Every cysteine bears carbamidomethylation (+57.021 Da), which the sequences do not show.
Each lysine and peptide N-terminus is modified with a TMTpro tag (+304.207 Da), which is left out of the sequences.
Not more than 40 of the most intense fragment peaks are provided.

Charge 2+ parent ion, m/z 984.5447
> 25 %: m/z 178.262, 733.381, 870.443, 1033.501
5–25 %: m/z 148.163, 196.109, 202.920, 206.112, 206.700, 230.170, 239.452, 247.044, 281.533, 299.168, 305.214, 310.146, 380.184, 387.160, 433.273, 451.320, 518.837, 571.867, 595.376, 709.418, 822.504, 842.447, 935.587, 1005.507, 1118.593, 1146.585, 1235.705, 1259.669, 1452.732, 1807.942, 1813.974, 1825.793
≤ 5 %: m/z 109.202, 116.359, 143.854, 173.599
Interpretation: QQGDHYILNGSK [near certain]
Bonds covered: 8 of 11 | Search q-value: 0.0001 | Organism: Mus musculus | Measured neutral mass: 1967.075 Da
Fragment ions: 451.320 y1 | 595.376 y3 | 709.418 y4 | 822.504 y5 | 935.587 y6 | 1235.705 y8 | 433.273 b1 | 733.381 b4 | 870.443 b5 | 1033.501 b6 | 1146.585 b7 | 1259.669 b8 | 842.447 a5 | 1005.507 a6 | 1118.593 a7 | 305.214 tag ion

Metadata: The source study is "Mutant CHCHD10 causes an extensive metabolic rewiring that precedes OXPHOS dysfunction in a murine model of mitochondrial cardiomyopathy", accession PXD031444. Derived from Mus musculus. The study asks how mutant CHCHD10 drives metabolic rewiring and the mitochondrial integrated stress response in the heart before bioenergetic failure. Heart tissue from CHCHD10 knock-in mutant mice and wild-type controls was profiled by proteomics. Sample details: material: heart. Peptides were generated by digestion with trypsin. The measurements used Orbitrap Fusion Lumos as the mass spectrometer and HCD for fragmentation.